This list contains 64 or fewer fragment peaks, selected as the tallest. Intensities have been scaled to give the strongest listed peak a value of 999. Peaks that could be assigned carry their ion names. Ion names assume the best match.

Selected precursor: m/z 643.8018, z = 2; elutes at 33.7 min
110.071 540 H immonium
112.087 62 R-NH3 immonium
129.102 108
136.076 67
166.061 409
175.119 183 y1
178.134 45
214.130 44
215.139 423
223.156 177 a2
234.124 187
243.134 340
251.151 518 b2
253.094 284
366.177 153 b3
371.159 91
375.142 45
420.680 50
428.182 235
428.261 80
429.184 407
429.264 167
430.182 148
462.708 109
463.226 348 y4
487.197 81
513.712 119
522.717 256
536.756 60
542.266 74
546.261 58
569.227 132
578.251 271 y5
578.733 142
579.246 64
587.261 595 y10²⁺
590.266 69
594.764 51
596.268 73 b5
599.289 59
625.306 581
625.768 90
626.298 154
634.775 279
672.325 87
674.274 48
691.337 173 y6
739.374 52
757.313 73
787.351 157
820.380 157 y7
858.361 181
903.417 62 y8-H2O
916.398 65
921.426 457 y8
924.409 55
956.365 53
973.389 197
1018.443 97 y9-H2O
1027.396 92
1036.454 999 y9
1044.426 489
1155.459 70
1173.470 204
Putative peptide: IHDTEIN[Deamidated]SSNR
Estimated probability: 0.95
Modified residues: deamidation on N7
Chemical formula: C51H83N17O22
Calculated monoisotopic mass: 1285.5899 Da
Cleavages seen: 8 of 10
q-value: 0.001
Residues the ladder does not order: S8-N10

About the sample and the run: The peptides come from proteins digested with trypsin. Tandem mass spectra were obtained on Orbitrap Exploris 480 by means of HCD fragmentation.